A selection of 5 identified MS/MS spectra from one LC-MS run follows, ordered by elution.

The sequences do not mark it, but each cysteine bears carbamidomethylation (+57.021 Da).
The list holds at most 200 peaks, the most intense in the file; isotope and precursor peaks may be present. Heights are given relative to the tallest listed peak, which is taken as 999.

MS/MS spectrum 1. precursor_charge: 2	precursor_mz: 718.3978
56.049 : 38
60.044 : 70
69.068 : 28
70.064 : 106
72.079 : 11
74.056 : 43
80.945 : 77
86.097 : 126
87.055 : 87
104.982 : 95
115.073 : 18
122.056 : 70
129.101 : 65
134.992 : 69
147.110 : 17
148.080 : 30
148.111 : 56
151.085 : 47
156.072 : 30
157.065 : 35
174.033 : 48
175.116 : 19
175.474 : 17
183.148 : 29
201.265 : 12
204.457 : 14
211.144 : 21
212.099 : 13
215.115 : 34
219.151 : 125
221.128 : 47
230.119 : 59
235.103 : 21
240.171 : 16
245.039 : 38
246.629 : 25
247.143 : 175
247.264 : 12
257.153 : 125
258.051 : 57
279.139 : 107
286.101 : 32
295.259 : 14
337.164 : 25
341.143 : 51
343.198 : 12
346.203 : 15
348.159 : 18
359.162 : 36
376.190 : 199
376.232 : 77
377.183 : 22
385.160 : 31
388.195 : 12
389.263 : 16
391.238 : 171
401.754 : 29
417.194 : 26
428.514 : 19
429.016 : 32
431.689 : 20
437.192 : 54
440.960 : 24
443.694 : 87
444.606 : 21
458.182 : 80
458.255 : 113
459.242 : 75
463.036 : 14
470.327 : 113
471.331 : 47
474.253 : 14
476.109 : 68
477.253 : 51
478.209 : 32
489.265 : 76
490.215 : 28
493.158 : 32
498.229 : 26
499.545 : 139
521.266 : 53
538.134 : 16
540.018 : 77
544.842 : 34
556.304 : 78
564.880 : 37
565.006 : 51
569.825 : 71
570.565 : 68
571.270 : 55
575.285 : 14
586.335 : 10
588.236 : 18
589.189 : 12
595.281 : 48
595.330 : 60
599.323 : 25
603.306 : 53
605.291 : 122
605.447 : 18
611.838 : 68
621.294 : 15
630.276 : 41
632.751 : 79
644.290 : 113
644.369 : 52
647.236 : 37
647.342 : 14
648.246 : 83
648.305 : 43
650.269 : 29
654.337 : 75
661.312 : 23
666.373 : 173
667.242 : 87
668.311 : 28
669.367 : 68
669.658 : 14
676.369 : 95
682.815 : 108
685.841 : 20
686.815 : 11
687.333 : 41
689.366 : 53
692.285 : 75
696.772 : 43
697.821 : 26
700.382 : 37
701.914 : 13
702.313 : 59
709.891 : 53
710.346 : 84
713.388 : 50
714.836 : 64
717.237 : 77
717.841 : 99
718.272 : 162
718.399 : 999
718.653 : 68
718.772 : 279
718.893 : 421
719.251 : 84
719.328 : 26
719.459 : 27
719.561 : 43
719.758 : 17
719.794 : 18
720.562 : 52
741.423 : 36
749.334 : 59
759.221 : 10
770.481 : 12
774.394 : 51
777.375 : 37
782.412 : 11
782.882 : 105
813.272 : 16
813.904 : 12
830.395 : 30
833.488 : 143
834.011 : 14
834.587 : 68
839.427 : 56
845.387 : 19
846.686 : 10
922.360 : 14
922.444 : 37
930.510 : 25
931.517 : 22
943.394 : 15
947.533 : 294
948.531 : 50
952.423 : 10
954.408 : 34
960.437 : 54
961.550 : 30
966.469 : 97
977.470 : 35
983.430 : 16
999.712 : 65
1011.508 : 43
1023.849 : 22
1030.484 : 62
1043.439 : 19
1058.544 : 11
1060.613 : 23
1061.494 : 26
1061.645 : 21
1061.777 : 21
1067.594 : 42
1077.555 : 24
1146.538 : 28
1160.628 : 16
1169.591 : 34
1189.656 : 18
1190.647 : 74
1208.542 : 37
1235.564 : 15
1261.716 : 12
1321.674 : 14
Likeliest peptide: VFEINPEHPIIK
Reliability: 85%
Modifications: none
Chemical formula: C68H106N16O18
Order not fixed by the main ion series: V1-F2, P6-H8, P9-I11
Matched peaks: 70.064 imm. P, 72.079 imm. V, 86.097 imm. L/I, 87.055 imm. N, 129.101 y(1)-H2O, 147.110 y(1), 219.151 a(2), 247.143 b(2), 341.143 NPE internal, 376.190 b(3), 470.327 y(4), 471.331 y(4) M+1, 489.265 b(4), 586.335 y(10)-H2O²⁺, 595.330 y(10)²⁺, 603.306 b(5), 709.891 prec-NH3²⁺, 718.399 prec²⁺, 833.488 y(7), 930.510 y(8)-NH3, 931.517 y(8)-NH3 M+1, 947.533 y(8), 948.531 y(8) M+1, 966.469 b(8), 1060.613 y(9), 1189.656 y(10)

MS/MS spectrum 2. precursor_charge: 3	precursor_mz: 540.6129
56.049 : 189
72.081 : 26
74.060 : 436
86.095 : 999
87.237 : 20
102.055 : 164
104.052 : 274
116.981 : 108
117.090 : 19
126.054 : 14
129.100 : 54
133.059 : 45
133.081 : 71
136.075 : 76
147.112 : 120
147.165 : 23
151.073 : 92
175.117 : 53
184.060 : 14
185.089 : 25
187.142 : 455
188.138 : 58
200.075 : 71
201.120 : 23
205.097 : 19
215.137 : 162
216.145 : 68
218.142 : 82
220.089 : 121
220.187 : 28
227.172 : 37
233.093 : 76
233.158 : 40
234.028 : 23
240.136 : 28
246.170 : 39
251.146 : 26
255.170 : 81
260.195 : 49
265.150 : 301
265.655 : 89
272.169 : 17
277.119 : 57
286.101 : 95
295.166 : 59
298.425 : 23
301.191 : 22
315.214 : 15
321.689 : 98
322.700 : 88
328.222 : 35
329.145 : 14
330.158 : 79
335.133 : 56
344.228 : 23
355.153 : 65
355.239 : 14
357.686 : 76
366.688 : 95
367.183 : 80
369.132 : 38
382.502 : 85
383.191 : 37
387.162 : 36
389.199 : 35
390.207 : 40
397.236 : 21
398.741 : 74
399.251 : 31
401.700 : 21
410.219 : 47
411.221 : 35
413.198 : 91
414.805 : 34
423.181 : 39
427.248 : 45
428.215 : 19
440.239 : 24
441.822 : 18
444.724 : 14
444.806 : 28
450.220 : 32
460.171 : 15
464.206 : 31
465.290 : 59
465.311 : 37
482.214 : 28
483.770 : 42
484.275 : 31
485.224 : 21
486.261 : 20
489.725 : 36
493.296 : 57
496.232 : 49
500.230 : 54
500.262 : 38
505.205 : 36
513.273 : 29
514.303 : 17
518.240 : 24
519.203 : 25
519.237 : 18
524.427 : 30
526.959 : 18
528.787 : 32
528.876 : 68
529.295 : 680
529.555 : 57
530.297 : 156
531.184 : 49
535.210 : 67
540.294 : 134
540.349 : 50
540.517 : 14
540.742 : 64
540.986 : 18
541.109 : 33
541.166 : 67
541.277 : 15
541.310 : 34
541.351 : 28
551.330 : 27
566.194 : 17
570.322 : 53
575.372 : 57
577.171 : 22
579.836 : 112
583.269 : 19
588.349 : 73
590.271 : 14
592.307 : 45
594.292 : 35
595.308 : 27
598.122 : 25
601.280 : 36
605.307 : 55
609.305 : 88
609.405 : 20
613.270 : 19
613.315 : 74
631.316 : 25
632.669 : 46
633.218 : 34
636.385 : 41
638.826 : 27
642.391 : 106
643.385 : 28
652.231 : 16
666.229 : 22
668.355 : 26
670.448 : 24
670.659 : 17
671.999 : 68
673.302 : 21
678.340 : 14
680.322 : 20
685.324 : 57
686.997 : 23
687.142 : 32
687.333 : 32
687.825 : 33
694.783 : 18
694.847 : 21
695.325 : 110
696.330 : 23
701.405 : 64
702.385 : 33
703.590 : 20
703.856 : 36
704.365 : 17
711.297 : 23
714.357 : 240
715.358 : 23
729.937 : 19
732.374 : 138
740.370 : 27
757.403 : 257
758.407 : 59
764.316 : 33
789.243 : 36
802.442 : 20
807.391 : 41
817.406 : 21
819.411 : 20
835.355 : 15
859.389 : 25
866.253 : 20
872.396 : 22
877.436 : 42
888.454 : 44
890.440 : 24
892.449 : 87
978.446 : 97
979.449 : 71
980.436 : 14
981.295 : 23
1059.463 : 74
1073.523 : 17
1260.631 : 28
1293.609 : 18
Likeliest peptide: TILSSETMDIPEGVK
Reliability: 99%
Modifications: none
Chemical formula: C69H118N16O26S
Order not fixed by the main ion series: T1-I2, S4-E6, P11-V14
Matched peaks: 72.081 imm. V, 74.060 y(1)²⁺, 86.095 imm. L/I, 102.055 imm. E, 104.052 imm. M, 129.100 y(1)-H2O, 147.112 y(1), 187.142 a(2), 201.120 LS internal, 215.137 b(2), 227.172 IL internal, 233.093 TM internal, 265.150 y(5)²⁺, 321.689 y(6)²⁺, 328.222 b(3), 383.191 PEGV internal, 397.236 b(4)-H2O, 444.724 y(8)²⁺, 529.295 y(5), 530.297 y(5) M+1, 594.292 y(11)-H2O²⁺, 613.315 b(6)-H2O, 631.316 b(6), 714.357 b(7)-H2O, 715.358 b(7)-H2O M+1, 732.374 b(7), 740.370 y(7)-NH3, 757.403 y(7), 758.407 y(7) M+1, 888.454 y(8), 978.446 b(9), 979.449 b(9) M+1, 1073.523 b(10)-H2O

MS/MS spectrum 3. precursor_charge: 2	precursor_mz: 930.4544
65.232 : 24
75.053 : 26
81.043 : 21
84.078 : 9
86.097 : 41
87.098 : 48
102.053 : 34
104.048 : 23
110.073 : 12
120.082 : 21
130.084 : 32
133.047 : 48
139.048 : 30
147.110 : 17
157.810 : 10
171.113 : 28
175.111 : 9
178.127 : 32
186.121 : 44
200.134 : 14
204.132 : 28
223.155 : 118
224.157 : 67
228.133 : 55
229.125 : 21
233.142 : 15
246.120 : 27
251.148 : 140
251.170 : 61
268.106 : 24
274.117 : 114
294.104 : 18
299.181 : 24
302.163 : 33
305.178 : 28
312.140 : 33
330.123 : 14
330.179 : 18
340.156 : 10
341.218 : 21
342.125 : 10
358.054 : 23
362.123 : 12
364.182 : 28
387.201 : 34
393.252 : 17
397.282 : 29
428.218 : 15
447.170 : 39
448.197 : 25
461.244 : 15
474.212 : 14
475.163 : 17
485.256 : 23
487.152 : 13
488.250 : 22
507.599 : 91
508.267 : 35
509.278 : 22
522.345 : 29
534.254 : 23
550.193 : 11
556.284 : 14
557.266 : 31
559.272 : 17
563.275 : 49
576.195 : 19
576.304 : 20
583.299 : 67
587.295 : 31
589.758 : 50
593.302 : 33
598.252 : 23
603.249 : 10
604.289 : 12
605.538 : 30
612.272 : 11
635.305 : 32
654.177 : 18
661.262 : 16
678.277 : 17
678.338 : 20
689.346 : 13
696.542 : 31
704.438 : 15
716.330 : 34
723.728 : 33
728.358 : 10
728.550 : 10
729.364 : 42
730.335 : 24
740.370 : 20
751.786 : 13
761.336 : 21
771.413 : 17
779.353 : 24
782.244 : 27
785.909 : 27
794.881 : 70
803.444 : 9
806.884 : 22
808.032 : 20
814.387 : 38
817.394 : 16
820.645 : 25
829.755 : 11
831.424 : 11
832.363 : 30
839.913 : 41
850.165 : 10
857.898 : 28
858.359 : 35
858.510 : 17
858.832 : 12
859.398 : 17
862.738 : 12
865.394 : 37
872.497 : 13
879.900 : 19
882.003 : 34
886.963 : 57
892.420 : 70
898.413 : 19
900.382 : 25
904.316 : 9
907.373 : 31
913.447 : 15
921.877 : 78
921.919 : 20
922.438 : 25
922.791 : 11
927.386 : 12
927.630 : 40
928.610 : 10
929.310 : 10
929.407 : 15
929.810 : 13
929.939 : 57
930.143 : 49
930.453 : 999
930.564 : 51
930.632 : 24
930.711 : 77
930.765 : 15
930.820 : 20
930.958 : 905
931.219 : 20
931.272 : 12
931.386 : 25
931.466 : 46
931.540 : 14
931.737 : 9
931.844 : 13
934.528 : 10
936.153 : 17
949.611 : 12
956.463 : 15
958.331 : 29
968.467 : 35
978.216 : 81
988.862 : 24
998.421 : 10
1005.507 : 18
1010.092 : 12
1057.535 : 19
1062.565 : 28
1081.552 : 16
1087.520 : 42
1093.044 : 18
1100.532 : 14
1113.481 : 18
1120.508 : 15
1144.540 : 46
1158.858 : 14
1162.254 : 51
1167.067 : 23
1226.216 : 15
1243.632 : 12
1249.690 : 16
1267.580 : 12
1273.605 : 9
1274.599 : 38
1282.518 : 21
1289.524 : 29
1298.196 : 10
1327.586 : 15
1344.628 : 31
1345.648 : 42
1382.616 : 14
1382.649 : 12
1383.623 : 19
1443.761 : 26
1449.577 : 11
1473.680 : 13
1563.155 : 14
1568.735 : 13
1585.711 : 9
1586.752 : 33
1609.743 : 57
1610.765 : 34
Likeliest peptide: HLNLDFDLITDEETGK
Reliability: 99%
Modifications: none
Chemical formula: C81H126N20O30
Order not fixed by the main ion series: H1-L2, N3-L4
Matched peaks: 86.097 imm. L/I, 110.073 imm. H, 120.082 imm. F, 130.084 y(1)-NH3, 147.110 y(1), 186.121 y(2)-H2O, 204.132 y(2), 223.155 a(2), 233.142 b(2)-H2O, 251.148 b(2), 305.178 y(3), 341.218 LNL internal, 461.244 b(4)-NH3, 475.163 TDEE internal, 563.275 y(5), 583.299 b(10)-NH3²⁺, 593.302 b(5), 661.262 y(6)-NH3, 678.277 y(6), 740.370 b(6), 761.336 y(7)-H2O, 779.353 y(7), 892.420 y(8), 921.919 prec-NH3²⁺, 930.453 prec²⁺, 968.467 b(8), 1005.507 y(9), 1081.552 b(9), 1120.508 y(10), 1267.580 y(11), 1382.616 y(12), 1383.623 y(12) M+1, 1609.743 y(14)

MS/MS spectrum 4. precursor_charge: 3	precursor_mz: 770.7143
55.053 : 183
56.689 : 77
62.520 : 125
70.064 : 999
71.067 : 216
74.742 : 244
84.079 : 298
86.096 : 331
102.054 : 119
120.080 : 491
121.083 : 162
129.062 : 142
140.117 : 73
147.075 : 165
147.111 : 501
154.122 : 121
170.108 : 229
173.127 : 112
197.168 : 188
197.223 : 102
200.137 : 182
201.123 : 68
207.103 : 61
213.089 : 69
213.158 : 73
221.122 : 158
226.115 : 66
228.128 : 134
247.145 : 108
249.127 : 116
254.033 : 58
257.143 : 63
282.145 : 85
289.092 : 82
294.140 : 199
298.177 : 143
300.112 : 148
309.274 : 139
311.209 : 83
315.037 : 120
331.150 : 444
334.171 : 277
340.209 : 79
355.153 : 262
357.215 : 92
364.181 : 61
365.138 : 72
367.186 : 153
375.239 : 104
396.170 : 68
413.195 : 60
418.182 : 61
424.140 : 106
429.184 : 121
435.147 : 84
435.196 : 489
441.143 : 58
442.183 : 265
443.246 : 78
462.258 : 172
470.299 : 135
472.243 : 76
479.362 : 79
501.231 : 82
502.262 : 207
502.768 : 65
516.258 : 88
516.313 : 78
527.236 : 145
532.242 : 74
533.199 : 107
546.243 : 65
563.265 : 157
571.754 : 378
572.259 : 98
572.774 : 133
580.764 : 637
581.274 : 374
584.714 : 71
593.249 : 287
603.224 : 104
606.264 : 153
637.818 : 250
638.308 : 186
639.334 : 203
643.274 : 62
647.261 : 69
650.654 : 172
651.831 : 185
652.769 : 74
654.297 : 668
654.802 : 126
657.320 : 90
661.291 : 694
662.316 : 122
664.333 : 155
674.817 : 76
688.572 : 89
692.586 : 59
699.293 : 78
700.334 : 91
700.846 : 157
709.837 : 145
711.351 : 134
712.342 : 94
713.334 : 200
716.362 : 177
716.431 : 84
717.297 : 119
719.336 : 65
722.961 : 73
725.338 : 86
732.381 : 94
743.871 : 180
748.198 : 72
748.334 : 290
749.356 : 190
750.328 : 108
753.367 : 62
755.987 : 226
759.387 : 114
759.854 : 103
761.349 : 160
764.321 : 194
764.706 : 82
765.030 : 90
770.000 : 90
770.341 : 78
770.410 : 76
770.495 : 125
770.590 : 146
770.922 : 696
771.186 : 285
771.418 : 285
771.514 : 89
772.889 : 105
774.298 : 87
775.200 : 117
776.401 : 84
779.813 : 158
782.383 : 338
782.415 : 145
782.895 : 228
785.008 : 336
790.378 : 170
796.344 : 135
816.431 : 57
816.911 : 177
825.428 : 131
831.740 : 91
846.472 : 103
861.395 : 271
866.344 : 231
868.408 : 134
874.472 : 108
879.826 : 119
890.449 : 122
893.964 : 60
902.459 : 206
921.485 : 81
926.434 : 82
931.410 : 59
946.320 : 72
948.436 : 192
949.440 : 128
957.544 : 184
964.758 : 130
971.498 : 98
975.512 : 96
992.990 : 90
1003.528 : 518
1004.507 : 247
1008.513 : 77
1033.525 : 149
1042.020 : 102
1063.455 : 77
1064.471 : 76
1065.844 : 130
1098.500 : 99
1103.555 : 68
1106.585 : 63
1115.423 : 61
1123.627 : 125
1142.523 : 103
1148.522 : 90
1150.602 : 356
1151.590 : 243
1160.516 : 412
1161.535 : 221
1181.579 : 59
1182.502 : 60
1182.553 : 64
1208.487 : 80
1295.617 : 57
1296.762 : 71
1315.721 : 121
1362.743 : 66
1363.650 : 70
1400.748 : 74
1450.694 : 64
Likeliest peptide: LYIHFTVEFPDSLSPEQCK
Reliability: 90%
Modifications: only the fixed ones
Chemical formula: C106H156N24O32S
Order not fixed by the main ion series: L1-V7, P15-E16, Q17-C18
Matched peaks: 70.064 imm. P, 71.067 imm. P M+1, 84.079 imm. K-NH3, 86.096 imm. L/I, 102.054 imm. E, 120.080 imm. F, 147.111 y(1), 331.150 y(5)²⁺, 435.196 y(3), 502.262 b(8)²⁺, 502.768 b(8)²⁺ M+1, 532.242 y(9)²⁺, 571.754 y(10)-H2O²⁺, 572.259 y(10)-H2O²⁺ M+1, 580.764 y(10)²⁺, 643.274 y(5)-H2O, 654.297 y(11)²⁺, 654.802 y(11)²⁺ M+1, 661.291 y(5), 716.362 b(12)-H2O²⁺, 725.338 b(12)²⁺, 748.334 y(6), 764.706 prec-H2O³⁺, 765.030 prec-NH3³⁺, 772.889 b(13)-H2O²⁺, 825.428 b(14)²⁺, 861.395 y(7), 874.472 b(7), 931.410 y(8)-NH3, 948.436 y(8), 949.440 y(8) M+1, 1003.528 b(8), 1063.455 y(9), 1142.523 y(10)-H2O, 1150.602 b(9), 1160.516 y(10)

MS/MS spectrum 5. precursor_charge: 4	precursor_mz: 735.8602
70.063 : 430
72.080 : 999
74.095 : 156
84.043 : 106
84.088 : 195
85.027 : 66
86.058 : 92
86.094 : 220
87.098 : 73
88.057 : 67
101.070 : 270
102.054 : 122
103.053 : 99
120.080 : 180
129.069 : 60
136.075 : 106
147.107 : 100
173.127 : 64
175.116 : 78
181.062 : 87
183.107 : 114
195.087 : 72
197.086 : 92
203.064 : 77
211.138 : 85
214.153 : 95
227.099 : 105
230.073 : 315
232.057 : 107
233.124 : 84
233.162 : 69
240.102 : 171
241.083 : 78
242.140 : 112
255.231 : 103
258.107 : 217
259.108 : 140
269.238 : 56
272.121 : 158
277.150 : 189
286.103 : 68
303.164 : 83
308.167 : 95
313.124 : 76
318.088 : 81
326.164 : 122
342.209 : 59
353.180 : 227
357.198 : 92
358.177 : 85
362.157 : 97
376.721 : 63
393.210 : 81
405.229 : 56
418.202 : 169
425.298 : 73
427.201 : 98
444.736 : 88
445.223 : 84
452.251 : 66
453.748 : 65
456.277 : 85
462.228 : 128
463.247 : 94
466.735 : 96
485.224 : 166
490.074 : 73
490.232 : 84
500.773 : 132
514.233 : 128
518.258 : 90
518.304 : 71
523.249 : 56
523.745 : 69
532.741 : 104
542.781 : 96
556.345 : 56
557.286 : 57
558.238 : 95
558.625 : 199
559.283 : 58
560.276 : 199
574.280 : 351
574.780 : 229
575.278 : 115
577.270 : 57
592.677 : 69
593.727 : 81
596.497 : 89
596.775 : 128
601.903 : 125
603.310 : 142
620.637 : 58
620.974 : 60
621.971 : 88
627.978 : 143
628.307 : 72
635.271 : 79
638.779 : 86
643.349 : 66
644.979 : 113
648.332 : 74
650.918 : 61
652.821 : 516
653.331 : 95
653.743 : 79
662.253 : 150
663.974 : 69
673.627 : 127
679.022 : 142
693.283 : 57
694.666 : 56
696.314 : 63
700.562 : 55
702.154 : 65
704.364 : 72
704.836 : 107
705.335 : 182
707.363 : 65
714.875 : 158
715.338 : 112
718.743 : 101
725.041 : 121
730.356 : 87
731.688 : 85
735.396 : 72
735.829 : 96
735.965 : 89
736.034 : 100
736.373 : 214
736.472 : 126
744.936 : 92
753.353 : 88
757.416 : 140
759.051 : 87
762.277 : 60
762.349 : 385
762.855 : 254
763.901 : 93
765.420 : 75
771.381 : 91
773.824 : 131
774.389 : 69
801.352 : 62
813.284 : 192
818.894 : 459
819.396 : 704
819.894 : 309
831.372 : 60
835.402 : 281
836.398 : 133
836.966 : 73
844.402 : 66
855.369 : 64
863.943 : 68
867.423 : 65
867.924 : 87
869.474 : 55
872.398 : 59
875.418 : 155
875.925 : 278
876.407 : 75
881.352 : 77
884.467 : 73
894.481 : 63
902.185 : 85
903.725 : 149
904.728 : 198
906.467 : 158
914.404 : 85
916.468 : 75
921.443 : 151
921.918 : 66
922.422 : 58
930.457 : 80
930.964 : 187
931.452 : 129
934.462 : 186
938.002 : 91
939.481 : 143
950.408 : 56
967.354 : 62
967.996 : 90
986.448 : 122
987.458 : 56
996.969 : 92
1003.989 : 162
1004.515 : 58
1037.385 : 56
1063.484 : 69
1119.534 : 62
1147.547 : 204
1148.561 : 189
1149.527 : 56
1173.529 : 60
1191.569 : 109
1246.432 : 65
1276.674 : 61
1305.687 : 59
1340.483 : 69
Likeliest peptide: LGHPLDDSVEQLLDNFPEFFISHDR
Reliability: 99%
Modifications: none
Chemical formula: C133H194N34O42
Order not fixed by the main ion series: L1-H3, N15-F16, P17-E18, F20-I21, H23-D24
Matched peaks: 70.063 imm. P, 72.080 imm. V, 84.043 imm. E-H2O, 86.094 imm. L/I, 101.070 imm. Q, 102.054 imm. E, 120.080 imm. F, 175.116 y(1), 308.167 b(3), 405.229 b(4), 418.202 b(8)²⁺, 427.201 y(3), 490.232 LDNF internal, 514.233 y(4), 518.304 b(5), 523.249 b(10)-H2O²⁺, 574.280 y(9)²⁺, 574.780 y(9)²⁺ M+1, 575.278 y(9)²⁺ M+2, 652.821 b(12)²⁺, 696.314 y(11)-NH3²⁺, 704.836 y(11)²⁺, 705.335 y(11)²⁺ M+1, 730.356 b(7)-H2O, 731.688 y(18)³⁺, 753.353 y(12)-H2O²⁺, 762.349 y(12)²⁺, 762.855 y(12)²⁺ M+1, 774.389 y(6), 818.894 y(13)²⁺, 819.396 y(13)²⁺ M+1, 819.894 y(13)²⁺ M+2, 835.402 b(8), 836.398 b(8) M+1, 875.418 y(14)²⁺, 875.925 y(14)²⁺ M+1, 906.467 a(9), 916.468 b(9)-H2O, 921.443 y(7), 930.457 y(15)-H2O²⁺, 930.964 y(15)-NH3²⁺, 934.462 b(9), 939.481 y(15)²⁺, 1003.989 y(16)²⁺, 1147.547 y(9), 1191.569 b(11)

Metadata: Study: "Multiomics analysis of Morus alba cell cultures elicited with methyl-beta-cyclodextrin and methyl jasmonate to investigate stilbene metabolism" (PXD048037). Organism: Morus alba. Lyophilized cells washed, phenol protein extraction, methanol/ammonium acetate precipitation, trypsin digestion, C18 cleanup; Agilent 1290 UHPLC with AdvanceBio Peptide mapping column, 3-40% ACN gradient, 6550 iFunnel Q-TOF, Auto MS/MS top 20, label-free. Peptides were produced with trypsin as the protease. Fragment spectra were generated by CID and measured on 6550 iFunnel Q-TOF LC/MS.